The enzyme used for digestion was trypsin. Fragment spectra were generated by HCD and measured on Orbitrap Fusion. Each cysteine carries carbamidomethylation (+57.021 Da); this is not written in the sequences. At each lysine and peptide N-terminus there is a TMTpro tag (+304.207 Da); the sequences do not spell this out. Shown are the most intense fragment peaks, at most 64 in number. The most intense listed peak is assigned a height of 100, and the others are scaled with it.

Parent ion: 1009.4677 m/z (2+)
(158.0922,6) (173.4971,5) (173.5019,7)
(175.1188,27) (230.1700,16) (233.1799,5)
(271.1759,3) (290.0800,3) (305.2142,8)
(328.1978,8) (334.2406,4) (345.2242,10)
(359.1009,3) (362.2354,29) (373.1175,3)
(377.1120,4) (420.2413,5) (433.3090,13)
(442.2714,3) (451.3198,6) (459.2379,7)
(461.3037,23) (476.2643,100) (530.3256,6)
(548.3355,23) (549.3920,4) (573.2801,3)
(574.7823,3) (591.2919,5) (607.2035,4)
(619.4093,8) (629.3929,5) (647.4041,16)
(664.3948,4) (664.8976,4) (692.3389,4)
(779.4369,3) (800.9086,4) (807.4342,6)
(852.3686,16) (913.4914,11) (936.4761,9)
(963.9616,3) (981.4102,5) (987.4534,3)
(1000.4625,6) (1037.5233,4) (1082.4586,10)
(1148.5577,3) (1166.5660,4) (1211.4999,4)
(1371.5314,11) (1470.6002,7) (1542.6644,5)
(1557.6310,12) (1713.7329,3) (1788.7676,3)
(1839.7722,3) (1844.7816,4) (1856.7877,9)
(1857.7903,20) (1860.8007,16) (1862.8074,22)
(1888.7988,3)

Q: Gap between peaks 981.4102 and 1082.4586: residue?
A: A gap of 101.0484 fits threonine (T), residue mass 101.0477.

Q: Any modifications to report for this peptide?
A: The answer is no.

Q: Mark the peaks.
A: 175.12: y1 | 345.22: y3 | 476.26: y4 | 591.29: y5 | 692.34: y6 | 852.37: y7 | 981.41: y8 | 1082.46: y9 | 1211.50: y10 | 1371.53: y11 | 1470.60: y12 | 1557.63: y13 | 362.24: b1 | 461.30: b2 | 548.34: b3 | 647.40: b4 | 807.43: b5 | 936.48: b6 | 1037.52: b7 | 1166.57: b8 | 1542.66: b11 | 158.09: y1-NH3 | 271.18: y2-NH3 | 328.20: y3-NH3 | 459.24: y4-NH3 | 573.28: y5-H2O | 530.33: b3-H2O | 629.39: b4-H2O | 1148.56: b8-H2O | 334.24: a1 | 433.31: a2 | 619.41: a4 | 779.44: a5 | 1000.46: p-H2O^2+ | 290.08: internal-CE | 359.10: internal-CTD-H2O | 377.11: internal-CTD | 305.21: whole tag

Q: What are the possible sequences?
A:
- GVSVCETECTDMGLR	99%

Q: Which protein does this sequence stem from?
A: Mitochondrial amidoxime reducing component 2 (Mtarc2, O88994), residues 70 to 84.

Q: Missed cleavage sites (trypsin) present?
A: Zero.

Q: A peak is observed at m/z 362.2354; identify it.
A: m/z: 362.2354 | Ion: b1 | Description: the first residue (G), charge 1+

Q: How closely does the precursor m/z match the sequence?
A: The error is -1.5 ppm relative to the theoretical m/z of 1009.4692.